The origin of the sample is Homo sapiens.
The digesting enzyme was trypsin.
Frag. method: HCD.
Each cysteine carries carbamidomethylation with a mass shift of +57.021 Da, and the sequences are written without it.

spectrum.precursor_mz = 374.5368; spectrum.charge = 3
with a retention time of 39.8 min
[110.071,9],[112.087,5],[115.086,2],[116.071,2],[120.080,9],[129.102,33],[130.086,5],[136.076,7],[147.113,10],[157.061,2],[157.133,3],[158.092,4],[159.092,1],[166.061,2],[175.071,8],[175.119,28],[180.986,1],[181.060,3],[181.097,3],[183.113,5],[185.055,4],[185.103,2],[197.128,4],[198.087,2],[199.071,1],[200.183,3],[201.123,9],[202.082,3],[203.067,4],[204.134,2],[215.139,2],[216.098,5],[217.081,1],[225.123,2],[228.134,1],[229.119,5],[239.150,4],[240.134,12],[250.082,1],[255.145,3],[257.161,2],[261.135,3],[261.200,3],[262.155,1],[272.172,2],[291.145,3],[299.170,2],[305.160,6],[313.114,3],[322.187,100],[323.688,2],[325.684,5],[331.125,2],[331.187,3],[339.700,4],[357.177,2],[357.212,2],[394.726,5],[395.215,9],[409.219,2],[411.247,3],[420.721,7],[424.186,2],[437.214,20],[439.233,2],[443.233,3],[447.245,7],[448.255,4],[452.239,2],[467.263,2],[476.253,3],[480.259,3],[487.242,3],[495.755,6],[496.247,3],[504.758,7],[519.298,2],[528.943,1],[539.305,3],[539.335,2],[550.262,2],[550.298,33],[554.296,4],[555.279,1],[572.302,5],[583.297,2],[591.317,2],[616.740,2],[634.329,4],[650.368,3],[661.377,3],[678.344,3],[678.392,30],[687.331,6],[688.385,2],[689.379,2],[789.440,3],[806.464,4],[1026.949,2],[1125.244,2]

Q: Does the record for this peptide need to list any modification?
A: Yes. Mods: deamidation on N7.

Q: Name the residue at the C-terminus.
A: R (arginine).

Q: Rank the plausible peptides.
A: IDSQKLN(deam)FR - 99%

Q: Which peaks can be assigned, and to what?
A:
- y1, 175.119
- y2, 322.187
- y3, 437.214
- y4, 550.298
- y5, 678.392
- y5^2, 339.700
- y7^2, 447.245
- y8^2, 504.758
- b2, 229.119
- b5, 572.302
- y1-17, 158.092
- y2-17, 305.160
- y5-17^2, 331.187
- y6-17^2, 395.215
- y8-18^2, 495.755
- y8-17^2, 496.247
- b5-18, 554.296
- b5-17, 555.279
- a2, 201.123
- internal DS-28, 175.071
- internal DS-18, 185.055
- internal SQ-18, 198.087
- internal DS, 203.067
- internal SQ, 216.098
- internal QK, 257.161
- internal DSQ-18, 313.114
- internal DSQ, 331.125
- internal KLN(deam), 357.212
- immonium R-17, 112.087
- immonium F, 120.080

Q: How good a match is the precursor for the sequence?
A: The mass error is +0.8 ppm, as the calculated m/z is 374.5365.

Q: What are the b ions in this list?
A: b2 and b5.

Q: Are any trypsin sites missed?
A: Yes: after K5 (1 in all).

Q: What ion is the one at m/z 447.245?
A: That's y7^2 at m/z 447.245, in other words the last 7 residues (SQKLNFR), charge 2+.